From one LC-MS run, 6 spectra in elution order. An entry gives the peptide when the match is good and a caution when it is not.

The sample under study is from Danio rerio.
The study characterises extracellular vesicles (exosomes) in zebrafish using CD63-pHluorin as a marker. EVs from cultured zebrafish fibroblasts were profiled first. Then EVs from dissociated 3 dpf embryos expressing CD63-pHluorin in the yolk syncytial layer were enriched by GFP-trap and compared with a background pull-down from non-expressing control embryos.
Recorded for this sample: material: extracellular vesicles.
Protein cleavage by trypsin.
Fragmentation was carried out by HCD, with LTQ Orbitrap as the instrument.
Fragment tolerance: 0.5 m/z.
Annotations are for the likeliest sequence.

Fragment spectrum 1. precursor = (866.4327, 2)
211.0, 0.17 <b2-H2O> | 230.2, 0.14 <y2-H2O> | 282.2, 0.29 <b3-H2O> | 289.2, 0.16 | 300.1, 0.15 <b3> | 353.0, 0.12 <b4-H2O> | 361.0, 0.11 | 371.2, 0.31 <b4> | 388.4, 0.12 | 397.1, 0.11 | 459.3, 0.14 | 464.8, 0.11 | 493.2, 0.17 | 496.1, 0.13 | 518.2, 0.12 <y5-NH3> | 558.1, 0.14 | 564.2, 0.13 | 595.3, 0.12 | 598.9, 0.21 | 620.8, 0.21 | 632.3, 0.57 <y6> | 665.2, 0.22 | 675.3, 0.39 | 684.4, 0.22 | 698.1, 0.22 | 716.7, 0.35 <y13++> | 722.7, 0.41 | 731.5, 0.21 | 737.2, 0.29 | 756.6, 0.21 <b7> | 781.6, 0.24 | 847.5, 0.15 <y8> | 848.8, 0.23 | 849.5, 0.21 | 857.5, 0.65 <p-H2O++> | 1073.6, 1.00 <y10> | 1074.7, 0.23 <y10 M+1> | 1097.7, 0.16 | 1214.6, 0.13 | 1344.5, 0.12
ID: [Acetyl]-VSAAC[Carbamidomethyl]QPESKPSISTK (confidence 0.40); something unlisted (confidence 0.60)

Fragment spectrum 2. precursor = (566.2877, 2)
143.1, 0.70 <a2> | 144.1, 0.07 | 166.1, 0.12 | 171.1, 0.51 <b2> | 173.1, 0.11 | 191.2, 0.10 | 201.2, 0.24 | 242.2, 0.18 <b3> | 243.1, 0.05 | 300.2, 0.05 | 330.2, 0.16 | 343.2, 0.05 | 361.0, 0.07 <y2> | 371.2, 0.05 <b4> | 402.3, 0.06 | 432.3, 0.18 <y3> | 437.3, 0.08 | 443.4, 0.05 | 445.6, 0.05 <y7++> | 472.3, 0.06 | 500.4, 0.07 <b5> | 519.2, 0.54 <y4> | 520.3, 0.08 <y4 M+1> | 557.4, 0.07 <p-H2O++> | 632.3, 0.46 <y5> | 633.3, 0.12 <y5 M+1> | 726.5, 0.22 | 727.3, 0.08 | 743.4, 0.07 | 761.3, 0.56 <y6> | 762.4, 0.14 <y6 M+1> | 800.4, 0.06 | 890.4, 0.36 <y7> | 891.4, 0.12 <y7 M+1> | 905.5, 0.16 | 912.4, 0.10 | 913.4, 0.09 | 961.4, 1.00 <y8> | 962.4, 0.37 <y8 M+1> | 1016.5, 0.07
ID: AVAEELSAE[Carbamidomethyl]R (confidence 0.75); something unlisted (confidence 0.25)

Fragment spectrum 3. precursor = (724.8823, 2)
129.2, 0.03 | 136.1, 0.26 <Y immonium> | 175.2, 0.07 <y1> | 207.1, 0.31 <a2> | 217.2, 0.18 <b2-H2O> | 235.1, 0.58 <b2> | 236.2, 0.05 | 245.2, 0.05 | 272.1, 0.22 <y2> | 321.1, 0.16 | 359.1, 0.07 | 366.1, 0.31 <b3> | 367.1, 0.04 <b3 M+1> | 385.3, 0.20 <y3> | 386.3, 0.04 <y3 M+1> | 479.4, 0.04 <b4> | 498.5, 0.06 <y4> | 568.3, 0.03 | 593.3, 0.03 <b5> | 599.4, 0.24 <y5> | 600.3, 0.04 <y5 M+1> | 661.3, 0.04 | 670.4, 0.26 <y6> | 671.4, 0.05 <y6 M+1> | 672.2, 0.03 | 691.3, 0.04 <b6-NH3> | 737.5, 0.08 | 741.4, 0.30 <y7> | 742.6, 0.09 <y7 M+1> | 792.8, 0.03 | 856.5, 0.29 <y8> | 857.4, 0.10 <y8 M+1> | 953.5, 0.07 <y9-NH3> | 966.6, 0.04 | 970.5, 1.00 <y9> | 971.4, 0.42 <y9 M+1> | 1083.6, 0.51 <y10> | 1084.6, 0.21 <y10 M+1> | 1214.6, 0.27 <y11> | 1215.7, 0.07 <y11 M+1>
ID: AYMINDAATILPR (confidence 0.99)
Formula: C64H105N17O19S | Calculated mass: 1447.7493 Da | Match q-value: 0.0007 | Cleavage: one end was not made by the enzyme

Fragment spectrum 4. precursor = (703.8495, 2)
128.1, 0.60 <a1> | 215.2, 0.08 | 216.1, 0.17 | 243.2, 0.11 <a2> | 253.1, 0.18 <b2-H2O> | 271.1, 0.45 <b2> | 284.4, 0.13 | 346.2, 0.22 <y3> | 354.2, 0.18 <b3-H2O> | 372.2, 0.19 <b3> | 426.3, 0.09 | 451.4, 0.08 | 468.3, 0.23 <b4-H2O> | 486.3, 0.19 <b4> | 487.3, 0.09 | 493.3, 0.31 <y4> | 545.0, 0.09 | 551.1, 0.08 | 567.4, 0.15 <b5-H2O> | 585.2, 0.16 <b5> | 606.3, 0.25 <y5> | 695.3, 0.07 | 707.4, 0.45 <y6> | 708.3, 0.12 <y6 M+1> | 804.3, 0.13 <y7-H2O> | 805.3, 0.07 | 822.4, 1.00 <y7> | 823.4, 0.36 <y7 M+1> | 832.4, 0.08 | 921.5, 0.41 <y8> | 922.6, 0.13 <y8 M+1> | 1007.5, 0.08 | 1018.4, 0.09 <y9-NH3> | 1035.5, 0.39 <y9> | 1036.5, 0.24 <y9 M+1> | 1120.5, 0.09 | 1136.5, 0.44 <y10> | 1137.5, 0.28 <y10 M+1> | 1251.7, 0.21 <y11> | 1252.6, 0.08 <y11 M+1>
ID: [Acetyl]-IDTNVDTLFGNR (confidence 0.90)
Formula: C60H95N17O22 | Calculated mass: 1405.6838 Da | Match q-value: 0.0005

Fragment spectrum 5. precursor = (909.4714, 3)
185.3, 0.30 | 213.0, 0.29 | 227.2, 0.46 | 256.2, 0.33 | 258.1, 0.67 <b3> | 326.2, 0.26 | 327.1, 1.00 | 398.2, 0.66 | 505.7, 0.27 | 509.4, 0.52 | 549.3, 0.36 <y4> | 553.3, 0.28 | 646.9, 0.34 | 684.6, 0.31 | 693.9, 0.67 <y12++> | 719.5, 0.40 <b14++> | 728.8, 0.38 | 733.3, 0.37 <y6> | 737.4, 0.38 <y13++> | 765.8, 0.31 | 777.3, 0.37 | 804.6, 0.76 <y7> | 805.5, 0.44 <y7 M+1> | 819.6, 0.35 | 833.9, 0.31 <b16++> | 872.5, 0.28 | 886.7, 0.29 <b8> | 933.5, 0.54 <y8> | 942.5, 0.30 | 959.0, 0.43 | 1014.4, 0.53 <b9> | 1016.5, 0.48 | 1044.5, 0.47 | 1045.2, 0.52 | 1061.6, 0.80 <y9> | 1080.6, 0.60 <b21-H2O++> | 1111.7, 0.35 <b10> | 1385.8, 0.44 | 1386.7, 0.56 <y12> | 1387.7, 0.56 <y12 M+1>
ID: SAVIQC[Carbamidomethyl]INQPAASPEVQQ[Deamidated]AAIQVFR (confidence 0.85); something unlisted (confidence 0.15)
Formula: C118H192N34O38S | Calculated mass: 2725.3857 Da | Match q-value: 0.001

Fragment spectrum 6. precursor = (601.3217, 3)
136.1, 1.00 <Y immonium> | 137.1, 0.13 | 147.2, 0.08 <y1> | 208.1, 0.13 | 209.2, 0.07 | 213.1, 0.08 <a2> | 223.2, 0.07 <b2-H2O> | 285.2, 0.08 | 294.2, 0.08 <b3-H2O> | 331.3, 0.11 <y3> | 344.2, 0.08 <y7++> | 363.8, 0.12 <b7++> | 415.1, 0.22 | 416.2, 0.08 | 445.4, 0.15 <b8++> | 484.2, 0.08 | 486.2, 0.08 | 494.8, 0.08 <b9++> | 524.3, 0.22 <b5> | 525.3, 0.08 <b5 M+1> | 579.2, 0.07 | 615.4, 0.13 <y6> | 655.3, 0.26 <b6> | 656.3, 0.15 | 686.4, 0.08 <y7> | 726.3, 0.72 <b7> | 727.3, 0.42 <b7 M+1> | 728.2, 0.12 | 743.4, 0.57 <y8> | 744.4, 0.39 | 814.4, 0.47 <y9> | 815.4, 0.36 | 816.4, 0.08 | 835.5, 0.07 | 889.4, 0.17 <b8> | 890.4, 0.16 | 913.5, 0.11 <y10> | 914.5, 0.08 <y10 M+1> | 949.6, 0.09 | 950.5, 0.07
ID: [Delta:H(2)C(2)]-ITAPDMAYVAGAANVAIK (confidence 0.85); something unlisted (confidence 0.15)
Calculated mass: 1800.9444 Da | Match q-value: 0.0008